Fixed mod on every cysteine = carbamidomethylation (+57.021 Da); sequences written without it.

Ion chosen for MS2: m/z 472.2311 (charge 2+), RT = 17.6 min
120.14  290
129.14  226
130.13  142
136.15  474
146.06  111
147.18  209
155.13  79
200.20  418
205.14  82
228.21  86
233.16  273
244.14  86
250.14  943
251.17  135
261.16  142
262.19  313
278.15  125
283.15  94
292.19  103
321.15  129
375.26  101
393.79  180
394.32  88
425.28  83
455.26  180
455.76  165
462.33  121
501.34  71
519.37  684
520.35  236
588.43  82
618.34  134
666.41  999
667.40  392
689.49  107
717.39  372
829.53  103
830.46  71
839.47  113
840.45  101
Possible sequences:
  NYFGSIDK (0.99)
Chemical formula: C43H62N10O14 | Precursor mass error: +3.1 ppm | Intensity explained: 64% | Bond coverage: 7 of 7 | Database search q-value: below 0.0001 | Protein: Luciferase family protein (Nmar_1109, A9A4M7) | Residues: 346-353 | Species: Nitrosopumilus maritimus | Precursor neutral mass: 942.448 Da
Interpreted peaks: 666.41 y6 | 250.14 a2 | 519.37 y5 | 136.15 immonium Y | 667.40 y6 isotope | 262.19 y2 | 120.14 immonium F | 520.35 y5 isotope | 129.14 y1-18 | 147.18 y1 | 261.16 b2-17 | 278.15 b2 | 462.33 y4 | 829.53 y7 | 375.26 y3 | 244.14 y2-18 | 425.28 b3 | 830.46 y7 isotope | 501.34 y5-18

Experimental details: The sample is from Nitrosopumilus maritimus SCM1. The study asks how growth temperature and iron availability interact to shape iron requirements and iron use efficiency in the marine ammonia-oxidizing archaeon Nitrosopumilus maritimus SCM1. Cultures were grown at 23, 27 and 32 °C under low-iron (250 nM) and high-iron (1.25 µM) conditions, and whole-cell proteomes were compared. The sample: strain: SCM1; material: whole cells; medium: trace metal clean medium with 1 mM ammonia. For digestion, trypsin was used. Run on Orbitrap Fusion. Fragment m/z values are accurate only to about 0.5.